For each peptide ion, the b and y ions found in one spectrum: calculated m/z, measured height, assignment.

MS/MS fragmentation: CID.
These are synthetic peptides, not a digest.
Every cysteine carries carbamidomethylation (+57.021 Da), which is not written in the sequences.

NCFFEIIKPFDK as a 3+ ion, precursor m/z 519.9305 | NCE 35
147.113 <1> (y1)
253.634 <1> (y4^2)
262.140 <1> (y2)
275.081 <11> (b2)
317.682 <1> (y5^2)
374.224 <1> (y6^2)
409.208 <1> (y3)
422.149 <2> (b3)
430.766 <3> (y7^2)
506.261 <4> (y4)
568.821 <19> (y9^2)
569.218 <17> (b4)
575.292 <1> (b9^2)
634.356 <1> (y5)
642.355 <100> (y10^2)
698.260 <1> (b5)
706.339 <1> (b11^2)
722.371 <9> (y11^2)
747.440 <1> (y6)
811.344 <1> (b6)
860.524 <1> (y7)
924.428 <1> (b7)
989.567 <1> (y8)
1052.523 <1> (b8)
1283.703 <1> (y10)

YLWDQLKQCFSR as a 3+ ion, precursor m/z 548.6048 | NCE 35
175.119 <1> (y1)
205.113 <1> (y3^2)
262.151 <1> (y2)
277.155 <6> (b2)
285.129 <1> (y4^2)
349.158 <1> (y5^2)
409.219 <1> (y3)
413.205 <2> (y6^2)
463.234 <1> (b3)
469.747 <1> (y7^2)
474.253 <1> (b7^2)
533.777 <3> (y8^2)
538.282 <1> (b8^2)
569.250 <1> (y4)
578.261 <1> (b4)
591.290 <9> (y9^2)
618.298 <1> (b9^2)
684.330 <100> (y10^2)
691.832 <1> (b10^2)
697.309 <1> (y5)
706.320 <1> (b5)
740.872 <5> (y11^2)
819.404 <1> (b6)
825.404 <1> (y6)
938.488 <1> (y7)
947.499 <1> (b7)
1075.557 <1> (b8)

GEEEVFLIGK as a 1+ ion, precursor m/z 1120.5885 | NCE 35
316.114 <1> (b3)
317.218 <3> (y3)
430.302 <26> (y4)
445.157 <11> (b4)
544.225 <12> (b5)
577.371 <18> (y5)
676.439 <15> (y6)
691.293 <12> (b6)
804.377 <29> (b7)
805.482 <100> (y7)
917.461 <16> (b8)
934.524 <3> (y8)
974.483 <2> (b9)

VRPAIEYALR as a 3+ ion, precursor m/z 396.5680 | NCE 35
128.592 <1> (b2^2)
175.119 <9> (y1)
177.118 <1> (b3^2)
180.124 <1> (y3^2)
212.637 <1> (b4^2)
256.177 <8> (b2)
261.655 <45> (y4^2)
269.179 <27> (b5^2)
288.203 <21> (y2)
326.177 <18> (y5^2)
333.700 <100> (b6^2)
353.230 <1> (b3)
359.240 <34> (y3)
382.719 <2> (y6^2)
415.232 <25> (b7^2)
418.237 <1> (y7^2)
424.267 <20> (b4)
450.751 <28> (b8^2)
466.764 <4> (y8^2)
507.293 <4> (b9^2)
522.303 <83> (y4)
537.351 <34> (b5)
651.346 <18> (y5)
666.393 <26> (b6)
764.430 <1> (y6)
829.457 <1> (b7)
835.467 <1> (y7)
900.494 <1> (b8)

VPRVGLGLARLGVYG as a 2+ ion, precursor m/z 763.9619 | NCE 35
239.103 <8> (y2)
338.171 <2> (y3)
340.216 <1> (b7^2)
353.230 <13> (b3)
368.211 <1> (y7^2)
395.193 <1> (y4)
432.277 <1> (b9^2)
452.298 <13> (b4)
453.264 <2> (y9^2)
508.277 <6> (y5)
509.319 <10> (b5)
510.327 <32> (b10^2)
538.317 <3> (y11^2)
566.869 <6> (b11^2)
587.851 <2> (y12^2)
595.380 <13> (b12^2)
622.404 <18> (b6)
644.914 <15> (b13^2)
664.378 <12> (y6)
665.901 <100> (y13^2)
679.425 <7> (b7)
714.428 <60> (y14^2)
726.446 <53> (b14^2)
735.415 <48> (y7)
792.509 <11> (b8)
848.499 <11> (y8)
863.546 <16> (b9)
905.520 <46> (y9)
1018.604 <14> (y10)
1019.647 <9> (b10)
1075.626 <68> (y11)
1174.694 <80> (y12)
1189.753 <1> (b12)
1288.821 <2> (b13)
1330.795 <1> (y13)
1427.848 <1> (y14)

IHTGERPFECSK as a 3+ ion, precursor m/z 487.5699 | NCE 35
147.113 <1> (y1)
205.113 <1> (b4^2)
234.145 <6> (y2)
251.150 <18> (b2)
262.113 <1> (y4^2)
335.647 <1> (y5^2)
347.685 <1> (b6^2)
352.198 <3> (b3)
384.173 <1> (y6^2)
394.175 <1> (y3)
409.219 <1> (b4)
462.224 <1> (y7^2)
469.746 <2> (b8^2)
523.218 <1> (y4)
526.745 <1> (y8^2)
534.267 <1> (b9^2)
538.262 <1> (b5)
555.256 <12> (y9^2)
605.780 <100> (y10^2)
614.282 <1> (b10^2)
657.798 <2> (b11^2)
670.286 <1> (y5)
674.309 <5> (y11^2)
767.339 <1> (y6)
1052.483 <1> (y8)
1109.504 <1> (y9)

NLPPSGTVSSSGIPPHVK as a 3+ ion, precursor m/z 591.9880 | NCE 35
192.124 <1> (y3^2)
228.134 <6> (b2)
246.181 <1> (y2)
289.176 <1> (y5^2)
325.187 <2> (b3)
345.719 <1> (y6^2)
374.229 <1> (y7^2)
383.240 <1> (y3)
417.745 <1> (y8^2)
422.240 <1> (b4)
461.261 <2> (y9^2)
480.293 <4> (y4)
504.777 <3> (y10^2)
509.272 <3> (b5)
554.311 <6> (y11^2)
566.293 <2> (b6)
577.346 <12> (y5)
633.346 <2> (y13^2)
667.341 <2> (b7)
676.862 <1> (y14^2)
690.430 <1> (y6)
725.388 <5> (y15^2)
747.451 <2> (y7)
764.891 <14> (b16^2)
773.915 <100> (y16^2)
814.426 <5> (b17^2)
830.457 <2> (y17^2)
834.483 <2> (y8)
853.441 <1> (b9)
921.515 <1> (y9)
940.473 <1> (b10)
1008.547 <1> (y10)
1027.505 <1> (b11)
1084.527 <1> (b12)
1197.611 <1> (b13)
1208.663 <1> (y12)

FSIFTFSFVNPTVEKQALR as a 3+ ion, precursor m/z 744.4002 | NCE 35
235.108 <2> (b2)
244.153 <1> (y4^2)
288.203 <1> (y2)
308.200 <1> (y5^2)
348.192 <3> (b3)
359.240 <1> (y3)
372.722 <1> (y6^2)
422.256 <1> (y7^2)
472.780 <1> (y8^2)
487.299 <2> (y4)
495.260 <4> (b4)
521.306 <8> (y9^2)
578.328 <18> (y10^2)
596.308 <4> (b5)
615.394 <3> (y5)
627.862 <29> (y11^2)
701.396 <25> (y12^2)
744.436 <1> (y6)
744.912 <1> (y13^2)
818.446 <73> (y14^2)
830.408 <2> (b7)
843.505 <2> (y7)
868.970 <90> (y15^2)
872.951 <1> (b15^2)
936.980 <1> (b16^2)
942.504 <100> (y16^2)
944.552 <3> (y8)
972.499 <1> (b17^2)
977.477 <2> (b8)
1029.041 <1> (b18^2)
1041.605 <8> (y9)
1042.562 <11> (y18^2)
1076.545 <1> (b9)
1155.648 <2> (y10)
1190.588 <1> (b10)
1254.716 <1> (y11)
1388.688 <1> (b12)
1401.785 <1> (y12)
1487.757 <1> (b13)
1488.817 <1> (y13)
1616.800 <1> (b14)